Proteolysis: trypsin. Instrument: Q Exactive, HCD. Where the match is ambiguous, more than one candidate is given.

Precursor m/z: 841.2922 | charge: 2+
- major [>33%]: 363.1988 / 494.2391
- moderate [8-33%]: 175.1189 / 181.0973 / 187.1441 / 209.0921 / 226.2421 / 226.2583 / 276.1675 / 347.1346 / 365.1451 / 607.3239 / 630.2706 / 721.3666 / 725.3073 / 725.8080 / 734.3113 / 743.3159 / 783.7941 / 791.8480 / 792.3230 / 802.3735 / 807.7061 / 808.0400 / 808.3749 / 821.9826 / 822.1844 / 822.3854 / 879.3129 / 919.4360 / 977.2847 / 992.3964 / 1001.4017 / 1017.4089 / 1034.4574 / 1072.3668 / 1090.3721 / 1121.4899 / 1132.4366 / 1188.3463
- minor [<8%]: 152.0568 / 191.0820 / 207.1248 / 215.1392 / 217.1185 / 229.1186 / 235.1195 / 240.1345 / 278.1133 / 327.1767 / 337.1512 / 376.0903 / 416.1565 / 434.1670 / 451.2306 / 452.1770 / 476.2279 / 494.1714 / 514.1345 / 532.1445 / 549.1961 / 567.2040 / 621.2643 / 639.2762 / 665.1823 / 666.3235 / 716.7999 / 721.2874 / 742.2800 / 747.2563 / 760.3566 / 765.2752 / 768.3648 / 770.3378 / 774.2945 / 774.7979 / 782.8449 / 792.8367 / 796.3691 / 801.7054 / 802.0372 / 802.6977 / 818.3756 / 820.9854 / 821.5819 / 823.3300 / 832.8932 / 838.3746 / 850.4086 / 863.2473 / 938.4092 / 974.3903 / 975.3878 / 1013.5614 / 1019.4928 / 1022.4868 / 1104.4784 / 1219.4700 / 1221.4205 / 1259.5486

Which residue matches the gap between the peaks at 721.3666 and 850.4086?
The observed gap, 129.0420, agrees with the residue mass of glutamate (E), 129.0426.

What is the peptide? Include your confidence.
(pyro)-QPS(ph)SSDS(ph)ENIMSTR
Probability: 0.95
Other contenders: none found

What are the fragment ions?
175.1189: y1, 276.1675: y2, 363.1988: y3, 494.2391: y4, 607.3239: y5, 721.3666: y6, 850.4086: y7, 1017.4089: y8, 1132.4366: y9, 1219.4700: y10, 209.0921: b2, 376.0903: b3, 665.1823: b6, 1188.3463: b10, 476.2279: y4-H2O, 919.4360: y8-H3PO4, 1034.4574: y9-H3PO4, 1121.4899: y10-H3PO4, 191.0820: b2-H2O, 278.1133: b3-H3PO4, 365.1451: b4-H3PO4, 452.1770: b5-H3PO4, 532.1445: b5-H2O, 567.2040: b6-H3PO4, 863.2473: b8-H3PO4, 977.2847: b9-H3PO4, 1090.3721: b10-H3PO4, 1221.4205: b11-H3PO4, 181.0973: a2